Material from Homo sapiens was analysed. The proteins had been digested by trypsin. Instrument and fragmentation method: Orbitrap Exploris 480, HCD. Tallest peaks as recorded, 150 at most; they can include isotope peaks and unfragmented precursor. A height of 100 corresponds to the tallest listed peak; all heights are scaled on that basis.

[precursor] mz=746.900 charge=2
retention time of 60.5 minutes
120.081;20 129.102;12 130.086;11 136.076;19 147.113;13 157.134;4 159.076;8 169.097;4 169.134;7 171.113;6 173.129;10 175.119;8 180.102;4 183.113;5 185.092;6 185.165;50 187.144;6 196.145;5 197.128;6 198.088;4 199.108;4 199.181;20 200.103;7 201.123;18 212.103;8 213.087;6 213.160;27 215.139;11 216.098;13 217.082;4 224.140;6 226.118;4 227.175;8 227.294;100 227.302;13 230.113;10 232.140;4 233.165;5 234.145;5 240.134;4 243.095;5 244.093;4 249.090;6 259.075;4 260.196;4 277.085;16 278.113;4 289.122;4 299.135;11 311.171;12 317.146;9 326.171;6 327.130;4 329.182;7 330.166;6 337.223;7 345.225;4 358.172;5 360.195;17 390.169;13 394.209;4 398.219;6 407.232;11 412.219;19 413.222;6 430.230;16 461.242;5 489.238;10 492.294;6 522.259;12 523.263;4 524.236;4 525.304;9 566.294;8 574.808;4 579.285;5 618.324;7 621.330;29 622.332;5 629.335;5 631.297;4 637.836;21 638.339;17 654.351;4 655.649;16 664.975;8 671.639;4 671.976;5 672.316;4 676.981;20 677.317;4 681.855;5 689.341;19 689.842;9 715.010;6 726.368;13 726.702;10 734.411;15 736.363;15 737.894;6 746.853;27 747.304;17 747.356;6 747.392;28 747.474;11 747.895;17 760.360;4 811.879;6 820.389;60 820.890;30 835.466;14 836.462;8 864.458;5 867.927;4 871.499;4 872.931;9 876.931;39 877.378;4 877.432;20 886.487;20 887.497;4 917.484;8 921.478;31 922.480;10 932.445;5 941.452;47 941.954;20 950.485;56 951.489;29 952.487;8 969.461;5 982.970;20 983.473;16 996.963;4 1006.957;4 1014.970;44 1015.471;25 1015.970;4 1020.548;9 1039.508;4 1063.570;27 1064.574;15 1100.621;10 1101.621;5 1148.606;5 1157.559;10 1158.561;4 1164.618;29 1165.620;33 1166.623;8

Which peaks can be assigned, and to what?
y1 +K = 147.113 | y2 +I = 260.196 | y3 +M[+15.9949] = 407.232 | y4 +D = 522.259 | y5 +V = 621.330 | y6 +I = 734.411 | y7 +T = 835.466 | y8 +D = 950.485 | y9 +I = 1063.570 | y10 +T = 1164.618 | b2 +IS = 201.123 | b3 +Q = 329.182 | b4 +T = 430.230 | y1-H2O = 129.102 | y1-NH3 = 130.086 | y8-CH4SO = 886.487 | y10-CH4SO = 1100.621 | y11-H2O²⁺ = 637.836 | b2-H2O = 183.113 | b3-H2O = 311.171 | b4-H2O = 412.219 | b5-H2O = 525.304 | a2 = 173.129 | p-H2O²⁺ = 737.894 | int. SQT-H2O = 299.135 | int. SQT = 317.146 | int. TID = 330.166 | b4-H2O+i = 413.222 | y4+i = 523.263 | y5+i = 622.332 | y11-H2O²⁺+i = 638.339 | y7+i = 836.462 | y8-CH4SO+i = 887.497 | y8+i = 951.489 | y8+2i = 952.487 | y9+i = 1064.574 | y10-CH4SO+i = 1101.621 | y10+i = 1165.620 | y10+2i = 1166.623

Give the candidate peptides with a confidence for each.
ISQTIDTIVDM[+15.9949]IK
ID confidence: 99%

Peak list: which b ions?
b2, b3 and b4.